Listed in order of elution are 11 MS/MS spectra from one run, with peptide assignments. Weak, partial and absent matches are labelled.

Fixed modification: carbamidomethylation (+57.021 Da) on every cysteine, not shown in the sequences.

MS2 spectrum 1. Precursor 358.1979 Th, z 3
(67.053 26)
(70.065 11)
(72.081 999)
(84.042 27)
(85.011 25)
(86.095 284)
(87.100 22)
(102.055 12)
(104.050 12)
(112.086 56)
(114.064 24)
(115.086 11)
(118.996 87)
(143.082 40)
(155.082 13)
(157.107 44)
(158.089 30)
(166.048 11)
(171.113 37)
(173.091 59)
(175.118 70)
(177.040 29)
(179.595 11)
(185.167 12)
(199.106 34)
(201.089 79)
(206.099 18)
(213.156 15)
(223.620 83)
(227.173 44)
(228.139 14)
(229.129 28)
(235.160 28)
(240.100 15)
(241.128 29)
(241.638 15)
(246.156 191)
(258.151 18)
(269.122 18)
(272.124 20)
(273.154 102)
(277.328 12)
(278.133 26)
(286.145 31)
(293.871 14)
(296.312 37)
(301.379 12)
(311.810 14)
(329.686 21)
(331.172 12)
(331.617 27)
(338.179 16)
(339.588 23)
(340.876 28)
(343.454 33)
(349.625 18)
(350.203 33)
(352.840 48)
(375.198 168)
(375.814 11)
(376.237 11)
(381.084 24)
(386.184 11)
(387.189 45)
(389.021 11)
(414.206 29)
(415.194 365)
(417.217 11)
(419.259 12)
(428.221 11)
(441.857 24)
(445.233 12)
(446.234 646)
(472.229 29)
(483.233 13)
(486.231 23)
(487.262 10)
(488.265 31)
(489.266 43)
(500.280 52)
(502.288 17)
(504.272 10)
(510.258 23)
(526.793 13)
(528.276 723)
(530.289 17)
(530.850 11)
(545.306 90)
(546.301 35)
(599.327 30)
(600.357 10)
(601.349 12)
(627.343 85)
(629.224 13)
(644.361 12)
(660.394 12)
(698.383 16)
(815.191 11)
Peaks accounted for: immonium V = 72.08 | immonium L/I = 86.10 | immonium L/I 13C = 87.10 | immonium E = 102.06 | immonium R-17 = 112.09 | y(1)-18 = 157.11 | y(1)-17 = 158.09 | int. VA = 171.11 | y(1) = 175.12 | y(4)(2+) = 223.62 | y(2)-17 = 229.13 | y(2) = 246.16 | a(2) = 258.15 | b(2)-17 = 269.12 | int. AEA = 272.12 | y(5)(2+) = 273.15 | y(3) = 375.20 | b(3) = 415.19 | y(4)-18 = 428.22 | y(4) = 446.23 | a(4) = 500.28 | b(4)-18 = 510.26 | b(4) = 528.28 | y(5) = 545.31 | b(5) = 627.34 | b(6) = 698.38
Leading candidate: REELVAEAR
P(correct): 99%
Molecular formula: C44H77N15O16; Monoisotopic mass: 1071.5673 Da; Mass error: +4.3 ppm; Protein's organism: Haloferax mediterranei

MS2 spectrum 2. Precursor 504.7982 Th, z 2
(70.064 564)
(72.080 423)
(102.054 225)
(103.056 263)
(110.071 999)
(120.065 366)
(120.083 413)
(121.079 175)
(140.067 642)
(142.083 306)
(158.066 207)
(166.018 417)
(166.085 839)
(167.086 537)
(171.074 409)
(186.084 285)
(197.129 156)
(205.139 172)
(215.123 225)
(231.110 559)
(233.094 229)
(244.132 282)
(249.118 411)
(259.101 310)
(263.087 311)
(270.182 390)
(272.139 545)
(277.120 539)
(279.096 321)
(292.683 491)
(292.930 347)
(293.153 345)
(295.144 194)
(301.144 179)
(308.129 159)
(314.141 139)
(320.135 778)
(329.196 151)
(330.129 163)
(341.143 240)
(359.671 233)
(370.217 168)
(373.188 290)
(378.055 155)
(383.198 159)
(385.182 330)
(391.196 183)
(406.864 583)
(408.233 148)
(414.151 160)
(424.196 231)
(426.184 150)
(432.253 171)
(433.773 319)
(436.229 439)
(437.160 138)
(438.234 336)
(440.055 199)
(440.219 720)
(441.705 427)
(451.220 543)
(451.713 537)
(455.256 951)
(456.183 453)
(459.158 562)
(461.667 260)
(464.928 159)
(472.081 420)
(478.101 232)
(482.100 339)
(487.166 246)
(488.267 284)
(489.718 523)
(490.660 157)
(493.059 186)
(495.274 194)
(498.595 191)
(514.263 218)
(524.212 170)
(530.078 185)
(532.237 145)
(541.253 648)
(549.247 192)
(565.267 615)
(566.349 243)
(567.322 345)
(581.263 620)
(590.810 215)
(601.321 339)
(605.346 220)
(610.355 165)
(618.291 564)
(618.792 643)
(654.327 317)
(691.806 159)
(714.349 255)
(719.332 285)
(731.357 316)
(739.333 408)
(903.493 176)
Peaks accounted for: immonium P = 70.06 | immonium V = 72.08 | b(2) = 197.13 | y(5)(2+) = 292.68
Leading candidate: VPIDVGRPR
P(correct): 75%

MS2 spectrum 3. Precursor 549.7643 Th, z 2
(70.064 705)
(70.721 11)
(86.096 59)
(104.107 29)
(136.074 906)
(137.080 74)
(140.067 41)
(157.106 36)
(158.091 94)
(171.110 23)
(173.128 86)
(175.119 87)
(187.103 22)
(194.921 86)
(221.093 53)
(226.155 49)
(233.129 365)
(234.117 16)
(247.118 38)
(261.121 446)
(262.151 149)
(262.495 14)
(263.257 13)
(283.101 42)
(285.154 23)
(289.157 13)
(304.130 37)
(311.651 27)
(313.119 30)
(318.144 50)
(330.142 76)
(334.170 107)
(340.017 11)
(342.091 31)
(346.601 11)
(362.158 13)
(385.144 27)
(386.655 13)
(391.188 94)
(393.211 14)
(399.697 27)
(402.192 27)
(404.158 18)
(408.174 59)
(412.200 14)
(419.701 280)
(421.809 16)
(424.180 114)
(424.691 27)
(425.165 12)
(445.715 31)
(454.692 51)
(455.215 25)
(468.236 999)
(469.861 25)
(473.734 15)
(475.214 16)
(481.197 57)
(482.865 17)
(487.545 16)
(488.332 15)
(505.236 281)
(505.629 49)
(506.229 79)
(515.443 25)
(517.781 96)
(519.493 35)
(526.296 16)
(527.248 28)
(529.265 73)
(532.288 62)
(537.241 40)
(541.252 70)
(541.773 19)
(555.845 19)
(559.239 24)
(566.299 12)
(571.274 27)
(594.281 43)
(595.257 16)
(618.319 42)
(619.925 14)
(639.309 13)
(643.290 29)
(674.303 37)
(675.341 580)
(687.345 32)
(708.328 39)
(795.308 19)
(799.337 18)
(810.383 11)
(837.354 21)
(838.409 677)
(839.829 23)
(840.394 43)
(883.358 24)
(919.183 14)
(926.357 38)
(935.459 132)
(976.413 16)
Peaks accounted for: immonium P = 70.06 | immonium L/I = 86.10 | immonium Y = 136.07 | immonium Y 13C = 137.08 | y(1)-18 = 157.11 | y(1)-17 = 158.09 | y(1) = 175.12 | int. YG = 221.09 | a(2) = 233.13 | b(2) = 261.12 | y(2) = 262.15 | int. GIN = 285.15 | int. PYG = 318.14 | y(3) = 391.19 | y(7)(2+) = 419.70 | b(3) = 424.18 | y(8)(2+) = 468.24 | y(4) = 505.24 | precursor-17(2+) = 541.25 | a(5) = 566.30 | b(5) = 594.28 | y(5) = 618.32 | y(6) = 675.34 | b(6) = 708.33 | y(7) = 838.41 | y(8) = 935.46
Leading candidate: YPYGINESR
P(correct): 99%
Molecular formula: C49H71N13O16; Monoisotopic mass: 1097.5142 Da; Mass error: -0.1 ppm; Protein's organism: Haloferax mediterranei

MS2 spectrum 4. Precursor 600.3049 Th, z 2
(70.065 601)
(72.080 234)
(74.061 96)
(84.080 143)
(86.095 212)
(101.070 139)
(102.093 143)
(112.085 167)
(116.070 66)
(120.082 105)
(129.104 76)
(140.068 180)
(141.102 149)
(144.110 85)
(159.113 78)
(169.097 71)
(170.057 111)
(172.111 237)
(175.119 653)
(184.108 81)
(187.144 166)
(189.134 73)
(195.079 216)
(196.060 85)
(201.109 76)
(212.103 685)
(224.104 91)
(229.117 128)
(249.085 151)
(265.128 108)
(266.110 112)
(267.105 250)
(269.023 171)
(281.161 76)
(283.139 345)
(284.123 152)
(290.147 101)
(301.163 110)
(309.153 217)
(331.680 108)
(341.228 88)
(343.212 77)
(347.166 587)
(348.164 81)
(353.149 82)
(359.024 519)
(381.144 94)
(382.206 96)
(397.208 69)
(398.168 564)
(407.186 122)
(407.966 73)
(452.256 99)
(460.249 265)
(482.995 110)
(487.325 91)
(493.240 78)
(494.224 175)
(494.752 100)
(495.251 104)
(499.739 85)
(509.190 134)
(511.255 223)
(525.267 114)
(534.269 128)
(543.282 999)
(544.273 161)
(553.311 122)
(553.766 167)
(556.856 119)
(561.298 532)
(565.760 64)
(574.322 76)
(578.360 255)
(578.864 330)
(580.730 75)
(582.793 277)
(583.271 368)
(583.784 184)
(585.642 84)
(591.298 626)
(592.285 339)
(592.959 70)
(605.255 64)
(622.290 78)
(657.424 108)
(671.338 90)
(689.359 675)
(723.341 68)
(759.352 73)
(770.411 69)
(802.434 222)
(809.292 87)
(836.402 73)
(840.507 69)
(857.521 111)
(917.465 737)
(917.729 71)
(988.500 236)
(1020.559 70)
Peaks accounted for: immonium P = 70.07 | immonium T = 74.06 | immonium L/I = 86.10 | immonium Q = 101.07 | int. PA-28 = 141.10 | int. PA = 169.10 | y(1) = 175.12 | a(2) = 184.11 | b(2)-17 = 195.08 | b(2) = 212.10 | int. DI = 229.12 | b(3)-18 = 265.13 | b(3)-17 = 266.11 | b(3) = 283.14 | int. PAD = 284.12 | y(2) = 290.15 | y(3) = 347.17 | b(4)-17 = 381.14 | int. PADI = 397.21 | b(4) = 398.17 | y(4) = 460.25 | b(5)-18 = 493.24 | b(5)-17 = 494.22 | y(9)(2+) = 494.75 | y(9)(2+) 13C = 495.25 | b(5) = 511.26 | int. PADIQ = 525.27 | y(10)-18(2+) = 534.27 | y(10)(2+) = 543.28 | y(5)-17 = 544.27 | y(5) = 561.30 | precursor-18(2+) = 591.30 | b(6)-17 = 622.29 | y(6)-18 = 671.34 | y(6) = 689.36 | b(7)-17 = 723.34 | y(7) = 802.43 | b(8)-17 = 836.40 | y(8) = 917.47 | y(9) = 988.50
Leading candidate: NPADIQTLGDR
P(correct): 99%
Molecular formula: C49H82N16O19; Monoisotopic mass: 1198.5942 Da; Mass error: +0.9 ppm; Protein's organism: Haloferax mediterranei

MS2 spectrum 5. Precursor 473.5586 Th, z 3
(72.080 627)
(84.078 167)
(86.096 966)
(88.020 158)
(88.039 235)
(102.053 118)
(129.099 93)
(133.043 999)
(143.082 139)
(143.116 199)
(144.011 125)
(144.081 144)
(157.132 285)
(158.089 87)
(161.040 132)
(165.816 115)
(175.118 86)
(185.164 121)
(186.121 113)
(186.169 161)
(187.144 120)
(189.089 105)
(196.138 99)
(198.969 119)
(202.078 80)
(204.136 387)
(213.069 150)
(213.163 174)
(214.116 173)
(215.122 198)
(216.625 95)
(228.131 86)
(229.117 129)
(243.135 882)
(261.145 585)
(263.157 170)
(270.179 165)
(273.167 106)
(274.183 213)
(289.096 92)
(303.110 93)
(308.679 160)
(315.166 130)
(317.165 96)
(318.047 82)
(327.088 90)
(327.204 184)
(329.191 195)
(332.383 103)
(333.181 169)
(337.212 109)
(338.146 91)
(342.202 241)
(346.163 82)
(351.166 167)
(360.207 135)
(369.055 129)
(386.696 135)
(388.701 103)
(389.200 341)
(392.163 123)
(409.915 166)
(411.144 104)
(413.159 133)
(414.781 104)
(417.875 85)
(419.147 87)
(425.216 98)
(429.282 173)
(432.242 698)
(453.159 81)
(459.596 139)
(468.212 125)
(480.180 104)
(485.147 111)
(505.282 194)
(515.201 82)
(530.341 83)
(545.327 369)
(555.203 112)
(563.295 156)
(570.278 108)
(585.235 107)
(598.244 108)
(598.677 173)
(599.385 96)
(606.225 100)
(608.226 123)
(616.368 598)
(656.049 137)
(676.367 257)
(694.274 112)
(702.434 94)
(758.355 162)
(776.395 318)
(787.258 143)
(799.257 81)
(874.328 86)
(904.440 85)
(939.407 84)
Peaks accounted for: immonium V = 72.08 | immonium L/I = 86.10 | immonium D = 88.04 | immonium E = 102.05 | immonium C(cam) = 133.04 | y(3)-18(2+) = 158.09 | y(2)-18 = 186.12 | a(2) = 202.08 | y(2) = 204.14 | y(4)(2+) = 216.63 | int. GLG = 228.13 | y(5)(2+) = 273.17 | int. GAC = 289.10 | int. ACA = 303.11 | y(6)(2+) = 308.68 | y(3)-18 = 315.17 | b(3)-18 = 327.09 | y(3) = 333.18 | int. IVE = 342.20 | y(7)(2+) = 388.70 | y(4) = 432.24 | b(5) = 515.20 | y(5) = 545.33 | b(6)-17 = 555.20 | y(6) = 616.37 | y(7) = 776.40 | b(9) = 874.33 | y(9) = 904.44
Leading candidate: NDDGLGACAIVEGK
P(correct): 99%
Molecular formula: C57H95N17O23S; Monoisotopic mass: 1417.6507 Da; Mass error: +2.3 ppm; Protein's organism: Haloferax mediterranei

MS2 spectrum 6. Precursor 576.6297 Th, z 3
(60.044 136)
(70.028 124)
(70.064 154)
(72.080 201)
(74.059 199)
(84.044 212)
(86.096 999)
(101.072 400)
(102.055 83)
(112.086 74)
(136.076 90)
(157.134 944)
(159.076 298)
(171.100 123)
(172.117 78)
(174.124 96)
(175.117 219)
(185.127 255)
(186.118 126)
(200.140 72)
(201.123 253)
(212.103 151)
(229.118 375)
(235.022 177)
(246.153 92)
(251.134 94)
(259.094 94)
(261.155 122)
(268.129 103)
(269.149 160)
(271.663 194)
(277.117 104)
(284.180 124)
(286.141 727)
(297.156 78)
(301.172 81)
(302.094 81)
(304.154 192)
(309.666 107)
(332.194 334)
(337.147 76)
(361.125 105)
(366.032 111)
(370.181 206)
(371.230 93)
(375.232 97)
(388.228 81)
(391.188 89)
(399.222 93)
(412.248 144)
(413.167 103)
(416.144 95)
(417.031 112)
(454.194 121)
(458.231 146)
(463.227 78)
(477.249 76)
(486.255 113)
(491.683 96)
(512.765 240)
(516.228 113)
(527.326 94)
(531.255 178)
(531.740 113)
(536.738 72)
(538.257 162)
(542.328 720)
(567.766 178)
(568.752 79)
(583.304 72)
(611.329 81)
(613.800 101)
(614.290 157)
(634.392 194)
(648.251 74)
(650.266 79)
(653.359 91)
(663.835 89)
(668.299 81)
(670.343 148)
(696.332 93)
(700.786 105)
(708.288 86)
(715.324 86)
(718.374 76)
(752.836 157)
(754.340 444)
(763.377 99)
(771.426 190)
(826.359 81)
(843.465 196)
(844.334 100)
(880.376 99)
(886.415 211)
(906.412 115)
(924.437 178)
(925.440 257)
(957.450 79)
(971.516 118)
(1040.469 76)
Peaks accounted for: immonium S = 60.04 | immonium P = 70.06 | y(1)(2+) = 74.06 | immonium E-18 = 84.04 | immonium L/I = 86.10 | immonium Q = 101.07 | immonium E = 102.06 | a(2) = 157.13 | b(2) = 185.13 | y(2) = 261.16 | y(3) = 332.19 | y(9)-18(2+) = 477.25 | y(9)(2+) = 486.26 | y(5) = 542.33 | y(12)-18(2+) = 613.80 | y(12)-17(2+) = 614.29 | y(6)-17 = 653.36 | y(13)-18(2+) = 670.34 | y(15)-18(2+) = 763.38 | y(7) = 771.43 | b(9) = 886.42 | b(10) = 957.45 | y(9) = 971.52 | b(11)-18 = 1040.47
Leading candidate: ALGEIGSEEATQPIANK
P(correct): 99%
Molecular formula: C73H122N20O28; Monoisotopic mass: 1726.8737 Da; Mass error: -3.7 ppm; Protein's organism: Haloferax mediterranei
Probable co-eluting peptide: DLGLSEYEAR [z=2] - y(1) = 175.12 | b(2) = 229.12 | b(3) = 286.14 | b(4) = 399.22 | y(4) = 538.26 | y(6) = 754.34 | y(8) = 924.44

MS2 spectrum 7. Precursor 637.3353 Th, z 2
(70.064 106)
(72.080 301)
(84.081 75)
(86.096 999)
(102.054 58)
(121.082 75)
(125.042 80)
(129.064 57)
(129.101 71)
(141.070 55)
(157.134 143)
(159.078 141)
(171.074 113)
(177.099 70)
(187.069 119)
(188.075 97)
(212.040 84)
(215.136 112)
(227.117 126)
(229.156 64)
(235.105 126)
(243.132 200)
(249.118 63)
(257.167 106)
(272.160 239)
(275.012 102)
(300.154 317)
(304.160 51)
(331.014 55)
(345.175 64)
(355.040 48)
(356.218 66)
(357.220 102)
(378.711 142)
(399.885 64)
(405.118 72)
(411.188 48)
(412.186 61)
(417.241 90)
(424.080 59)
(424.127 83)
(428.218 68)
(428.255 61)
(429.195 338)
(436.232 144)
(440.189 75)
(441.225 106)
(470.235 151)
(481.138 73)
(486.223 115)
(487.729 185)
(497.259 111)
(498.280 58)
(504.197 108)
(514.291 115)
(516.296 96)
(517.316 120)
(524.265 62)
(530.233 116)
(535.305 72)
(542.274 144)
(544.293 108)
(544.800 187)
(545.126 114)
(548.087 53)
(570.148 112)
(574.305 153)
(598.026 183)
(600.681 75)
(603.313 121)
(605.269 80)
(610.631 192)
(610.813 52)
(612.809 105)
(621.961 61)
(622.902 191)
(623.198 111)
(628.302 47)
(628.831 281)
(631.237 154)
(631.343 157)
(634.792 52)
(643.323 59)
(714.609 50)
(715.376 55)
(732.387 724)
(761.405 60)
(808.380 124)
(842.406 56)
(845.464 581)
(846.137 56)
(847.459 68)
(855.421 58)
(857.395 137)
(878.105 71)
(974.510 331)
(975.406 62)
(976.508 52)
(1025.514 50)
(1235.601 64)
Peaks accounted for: immonium V = 72.08 | immonium L/I = 86.10 | immonium E = 102.05 | a(2) = 159.08 | b(2) = 187.07 | int. LT = 215.14 | int. EL = 243.13 | a(3) = 272.16 | b(3) = 300.15 | y(2) = 304.16 | b(4)-18 = 411.19 | y(3) = 417.24 | b(4) = 429.20 | b(5)-18 = 524.27 | y(9)-18(2+) = 535.31 | b(5) = 542.27 | y(9)(2+) = 544.29 | precursor-17(2+) = 628.83 | y(5) = 631.34 | b(6) = 643.32 | y(6) = 732.39 | y(7) = 845.46 | y(8) = 974.51
Leading candidate: GELELTDVLER
P(correct): 99%
Molecular formula: C54H92N14O21; Monoisotopic mass: 1272.6561 Da; Mass error: -0.1 ppm; Protein's organism: Haloferax mediterranei

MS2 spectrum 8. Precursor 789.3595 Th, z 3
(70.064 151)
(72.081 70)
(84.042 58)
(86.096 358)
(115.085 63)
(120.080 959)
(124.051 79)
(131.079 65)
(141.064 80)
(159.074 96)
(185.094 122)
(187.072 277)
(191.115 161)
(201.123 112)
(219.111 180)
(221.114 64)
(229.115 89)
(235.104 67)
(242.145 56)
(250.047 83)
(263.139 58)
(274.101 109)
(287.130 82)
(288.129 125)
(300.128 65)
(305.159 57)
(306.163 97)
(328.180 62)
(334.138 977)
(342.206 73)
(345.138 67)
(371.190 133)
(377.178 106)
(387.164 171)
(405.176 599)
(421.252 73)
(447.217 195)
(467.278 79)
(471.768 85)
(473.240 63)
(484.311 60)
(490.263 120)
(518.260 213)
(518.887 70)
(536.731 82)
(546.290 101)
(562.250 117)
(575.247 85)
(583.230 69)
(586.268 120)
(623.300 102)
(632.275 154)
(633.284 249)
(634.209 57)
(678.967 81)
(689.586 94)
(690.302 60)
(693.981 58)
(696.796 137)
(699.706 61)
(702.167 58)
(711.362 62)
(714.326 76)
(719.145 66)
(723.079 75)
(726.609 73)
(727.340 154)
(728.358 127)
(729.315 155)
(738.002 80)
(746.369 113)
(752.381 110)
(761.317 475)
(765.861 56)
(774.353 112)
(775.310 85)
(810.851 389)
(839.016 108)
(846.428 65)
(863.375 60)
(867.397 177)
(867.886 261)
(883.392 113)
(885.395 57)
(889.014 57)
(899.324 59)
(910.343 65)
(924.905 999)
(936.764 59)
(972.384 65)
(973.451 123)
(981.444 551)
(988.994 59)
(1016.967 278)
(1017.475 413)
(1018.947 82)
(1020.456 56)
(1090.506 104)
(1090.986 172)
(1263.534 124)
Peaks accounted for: immonium V = 72.08 | immonium L/I = 86.10 | immonium F = 120.08 | a(2) = 159.07 | b(2) = 187.07 | int. FA = 219.11 | y(2)-17 = 305.16 | b(3) = 334.14 | a(4) = 377.18 | b(4)-18 = 387.16 | b(4) = 405.18 | y(3) = 421.25 | a(5) = 490.26 | b(5) = 518.26 | y(9)(2+) = 575.25 | y(11)(2+) = 632.28 | b(6) = 633.28 | y(12)(2+) = 696.80 | y(19)(3+) = 727.34 | b(7)-18 = 728.36 | b(7) = 746.37 | y(13)(2+) = 761.32 | y(14)(2+) = 810.85 | b(16)-18(2+) = 863.38 | y(15)(2+) = 867.40 | y(7) = 883.39 | y(16)(2+) = 924.91 | y(17)(2+) = 981.44 | y(18)(2+) = 1016.97 | y(18)(2+) 13C = 1017.48 | y(8) = 1020.46 | y(19)(2+) = 1090.51 | y(11) = 1263.53
Leading candidate: ADFALDLVEEGGEHEMSDVFR
P(correct): 99%
Molecular formula: C102H152N26O37S; Monoisotopic mass: 2365.0532 Da; Mass error: +1.4 ppm; Protein's organism: Haloferax mediterranei

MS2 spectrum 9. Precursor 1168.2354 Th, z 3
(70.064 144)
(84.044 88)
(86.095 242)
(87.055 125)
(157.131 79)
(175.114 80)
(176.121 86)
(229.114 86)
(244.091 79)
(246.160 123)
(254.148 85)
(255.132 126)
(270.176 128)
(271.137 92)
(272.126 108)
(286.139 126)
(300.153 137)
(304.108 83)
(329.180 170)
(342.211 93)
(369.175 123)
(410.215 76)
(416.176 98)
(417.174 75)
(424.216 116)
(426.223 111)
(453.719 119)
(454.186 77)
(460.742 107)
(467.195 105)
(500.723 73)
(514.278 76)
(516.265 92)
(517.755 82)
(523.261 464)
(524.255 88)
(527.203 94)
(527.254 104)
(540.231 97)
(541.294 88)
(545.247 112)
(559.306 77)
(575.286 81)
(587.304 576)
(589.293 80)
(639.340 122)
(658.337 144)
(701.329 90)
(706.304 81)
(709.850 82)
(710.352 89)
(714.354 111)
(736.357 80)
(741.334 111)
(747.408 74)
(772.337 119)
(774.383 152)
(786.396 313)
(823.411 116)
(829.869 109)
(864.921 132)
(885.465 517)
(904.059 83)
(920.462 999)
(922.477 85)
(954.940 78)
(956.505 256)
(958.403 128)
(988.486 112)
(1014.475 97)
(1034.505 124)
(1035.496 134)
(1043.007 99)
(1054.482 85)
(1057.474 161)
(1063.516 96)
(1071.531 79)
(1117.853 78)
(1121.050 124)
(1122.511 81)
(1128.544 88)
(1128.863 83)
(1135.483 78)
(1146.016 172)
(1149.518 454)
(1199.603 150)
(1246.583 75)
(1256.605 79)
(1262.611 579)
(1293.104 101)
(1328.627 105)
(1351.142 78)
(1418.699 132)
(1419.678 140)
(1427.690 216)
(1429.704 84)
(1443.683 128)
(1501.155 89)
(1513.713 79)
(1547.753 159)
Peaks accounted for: immonium P = 70.06 | immonium E-18 = 84.04 | immonium L/I = 86.10 | immonium N = 87.06 | a(2) = 157.13 | int. ADG = 244.09 | y(2) = 246.16 | b(3)-18 = 254.15 | int. DVA = 286.14 | int. AEV = 300.15 | int. VTQ = 329.18 | int. TQAD = 416.18 | y(9)(2+) = 517.76 | y(4) = 523.26 | a(6) = 559.31 | b(6) = 587.30 | b(7) = 658.34 | y(13)-17(2+) = 701.33 | y(13)(2+) = 709.85 | y(13)(2+) 13C = 710.35 | y(14)(2+) = 774.38 | b(8) = 786.40 | y(7) = 823.41 | b(9) = 885.47 | y(8) = 920.46 | b(10) = 956.51 | y(9) = 1034.51 | b(11) = 1071.53 | b(12) = 1128.54 | y(10) = 1149.52 | b(13) = 1199.60 | y(11) = 1262.61 | b(14) = 1328.63 | y(13) = 1418.70 | b(15) = 1427.69 | y(14) = 1547.75
Leading candidate: ALSTDVAQVADGAEVTQADIEGVIDNPSNVNYAR
P(correct): 99%
Molecular formula: C147H236N42O57; Monoisotopic mass: 3501.6859 Da; Mass error: -0.5 ppm; Protein's organism: Haloferax mediterranei

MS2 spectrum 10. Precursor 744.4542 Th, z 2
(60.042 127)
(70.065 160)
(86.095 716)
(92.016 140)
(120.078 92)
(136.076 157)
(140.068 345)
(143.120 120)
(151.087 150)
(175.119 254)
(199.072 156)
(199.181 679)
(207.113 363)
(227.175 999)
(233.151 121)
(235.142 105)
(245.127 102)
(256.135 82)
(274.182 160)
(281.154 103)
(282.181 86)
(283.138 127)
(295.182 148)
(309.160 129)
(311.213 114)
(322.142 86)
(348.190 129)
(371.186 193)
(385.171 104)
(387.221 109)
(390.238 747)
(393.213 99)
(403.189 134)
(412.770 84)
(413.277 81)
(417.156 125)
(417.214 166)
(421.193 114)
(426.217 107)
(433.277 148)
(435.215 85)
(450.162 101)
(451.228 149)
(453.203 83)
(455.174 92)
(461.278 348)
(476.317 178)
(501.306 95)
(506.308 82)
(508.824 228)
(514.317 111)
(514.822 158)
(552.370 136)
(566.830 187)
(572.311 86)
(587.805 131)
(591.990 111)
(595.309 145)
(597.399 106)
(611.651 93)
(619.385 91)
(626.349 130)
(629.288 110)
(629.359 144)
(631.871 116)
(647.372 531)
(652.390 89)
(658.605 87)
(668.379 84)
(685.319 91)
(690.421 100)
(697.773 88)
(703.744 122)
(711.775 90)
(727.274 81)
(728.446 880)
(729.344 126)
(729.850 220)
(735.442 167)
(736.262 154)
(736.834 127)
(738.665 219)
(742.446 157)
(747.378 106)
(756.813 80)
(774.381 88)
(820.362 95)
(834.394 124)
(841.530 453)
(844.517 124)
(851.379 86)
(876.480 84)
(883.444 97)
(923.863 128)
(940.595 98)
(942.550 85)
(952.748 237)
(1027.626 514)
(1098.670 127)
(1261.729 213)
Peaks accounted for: immonium P = 70.07 | immonium L/I = 86.10 | immonium Y = 136.08 | y(1) = 175.12 | a(2) = 199.18 | b(2) = 227.18 | y(2) = 274.18 | int. IYA = 348.19 | b(3) = 390.24 | a(4) = 433.28 | b(4) = 461.28 | y(9)(2+) = 514.32 | b(6)-18 = 629.36 | b(6) = 647.37 | y(6) = 728.45 | precursor-18(2+) = 735.44 | b(7)-18 = 742.45 | y(7) = 841.53 | y(8) = 940.60 | y(9) = 1027.63 | y(10) = 1098.67 | y(11) = 1261.73
Leading candidate: LIYASVLPMILVR
P(correct): 99%
Molecular formula: C71H122N16O16S; Monoisotopic mass: 1486.8945 Da; Mass error: -0.5 ppm; Protein's organism: Haloferax mediterranei

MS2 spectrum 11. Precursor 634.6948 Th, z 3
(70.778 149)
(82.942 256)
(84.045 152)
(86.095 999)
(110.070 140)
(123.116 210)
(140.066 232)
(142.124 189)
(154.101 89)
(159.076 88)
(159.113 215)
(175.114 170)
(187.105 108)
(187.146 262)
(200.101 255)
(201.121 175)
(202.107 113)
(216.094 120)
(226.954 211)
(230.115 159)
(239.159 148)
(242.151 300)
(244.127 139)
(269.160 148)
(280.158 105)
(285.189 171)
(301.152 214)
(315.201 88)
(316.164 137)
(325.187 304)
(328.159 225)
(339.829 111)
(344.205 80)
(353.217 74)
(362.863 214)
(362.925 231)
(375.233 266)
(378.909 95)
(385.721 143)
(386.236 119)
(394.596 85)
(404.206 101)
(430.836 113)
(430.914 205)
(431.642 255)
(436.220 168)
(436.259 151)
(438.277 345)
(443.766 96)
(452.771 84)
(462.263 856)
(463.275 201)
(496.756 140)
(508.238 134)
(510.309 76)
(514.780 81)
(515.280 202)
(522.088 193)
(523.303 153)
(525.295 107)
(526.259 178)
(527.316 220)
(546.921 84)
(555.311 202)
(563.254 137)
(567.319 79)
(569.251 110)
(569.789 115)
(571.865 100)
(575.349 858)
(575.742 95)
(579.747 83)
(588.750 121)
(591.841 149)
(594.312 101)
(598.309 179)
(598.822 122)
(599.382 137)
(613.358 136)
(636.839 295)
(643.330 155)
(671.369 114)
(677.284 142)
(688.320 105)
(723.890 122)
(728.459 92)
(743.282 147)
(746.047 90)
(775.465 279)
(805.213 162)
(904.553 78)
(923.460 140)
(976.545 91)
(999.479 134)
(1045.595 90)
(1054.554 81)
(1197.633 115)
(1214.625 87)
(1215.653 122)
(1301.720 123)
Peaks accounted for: immonium Q-17 = 84.05 | immonium L/I = 86.10 | b(3) = 242.15 | int. GSV = 244.13 | b(4)-18 = 325.19 | y(3) = 375.23 | y(4) = 462.26 | y(10)-17(2+) = 514.78 | y(10)(2+) = 523.30 | b(6) = 527.32 | y(5) = 575.35 | b(8) = 671.37 | y(15)(2+) = 723.89 | y(7) = 775.47 | y(10) = 1045.60 | b(14) = 1214.63
Leading candidate: GALTIAGSVSAAQSLISSLR
P(correct): 99%
Molecular formula: C81H144N24O28; Monoisotopic mass: 1901.0582 Da; Mass error: +2.3 ppm; Protein's organism: Haloferax mediterranei

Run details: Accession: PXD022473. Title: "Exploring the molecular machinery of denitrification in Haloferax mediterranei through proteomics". Taxonomy: Haloferax mediterranei ATCC 33500. Sample conditions: strain: R-4 (ATCC 33500); material: membrane fraction (detergent micelles); genotype: wild type; treatment: anaerobic with 50 mM nitrate (denitrifying); time: 6 days anaerobic incubation; medium: 20% salt water with 0.5% yeast extract; extract: Triton X-100 solubilised membrane proteins; method: reversed-phase peptide LC, positive ESI QTOF, Auto MS/MS. Proteolysis: trypsin. Fragment ions were generated by CID.